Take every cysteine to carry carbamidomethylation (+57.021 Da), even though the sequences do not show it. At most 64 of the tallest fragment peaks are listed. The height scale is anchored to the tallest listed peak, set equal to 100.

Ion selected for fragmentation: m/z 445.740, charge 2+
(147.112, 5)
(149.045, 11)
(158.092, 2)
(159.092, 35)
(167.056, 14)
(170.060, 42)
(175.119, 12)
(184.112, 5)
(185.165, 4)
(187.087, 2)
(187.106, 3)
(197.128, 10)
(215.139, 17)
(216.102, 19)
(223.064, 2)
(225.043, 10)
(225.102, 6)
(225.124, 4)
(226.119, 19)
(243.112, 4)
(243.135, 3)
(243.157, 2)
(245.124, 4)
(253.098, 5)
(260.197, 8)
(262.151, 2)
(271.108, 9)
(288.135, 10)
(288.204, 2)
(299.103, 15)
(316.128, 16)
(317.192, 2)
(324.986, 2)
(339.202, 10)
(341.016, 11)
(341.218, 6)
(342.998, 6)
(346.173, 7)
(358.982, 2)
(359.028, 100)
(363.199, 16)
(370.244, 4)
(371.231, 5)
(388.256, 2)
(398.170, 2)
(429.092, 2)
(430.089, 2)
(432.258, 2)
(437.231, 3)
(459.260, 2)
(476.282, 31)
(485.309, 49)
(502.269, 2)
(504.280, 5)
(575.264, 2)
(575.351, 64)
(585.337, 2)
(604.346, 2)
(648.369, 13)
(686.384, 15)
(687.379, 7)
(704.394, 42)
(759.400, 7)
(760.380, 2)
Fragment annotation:
ion	m/z
y1 +R	175.119
y2 +S	262.151
y3 +T	363.199
y4 +I	476.282
y5 +V	575.351
y6 +E	704.394
b2 +WE	316.128
y1-NH3	158.092
y2-NH3	245.124
y3-NH3	346.173
y4-NH3	459.260
y6-H2O	686.384
a2	288.135
precursor-NH3^2	437.231
immonium W	159.092
Top hit: WEVITSR [confident, 99%]
Modified residues: none
Share of listed intensity explained: 36%
Bond coverage: 6 of 6
Protein: Thioesterase (Bd3102, Q6MIP9)

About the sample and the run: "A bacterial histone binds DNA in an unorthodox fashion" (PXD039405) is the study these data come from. Conditions of this sample: organism: Bdellovibrio bacteriovorus; material: cells; extract: whole cell extract; method: Q Exactive, HCD, 120 min gradient. For digestion, trypsin was used. The fragmentation method was HCD.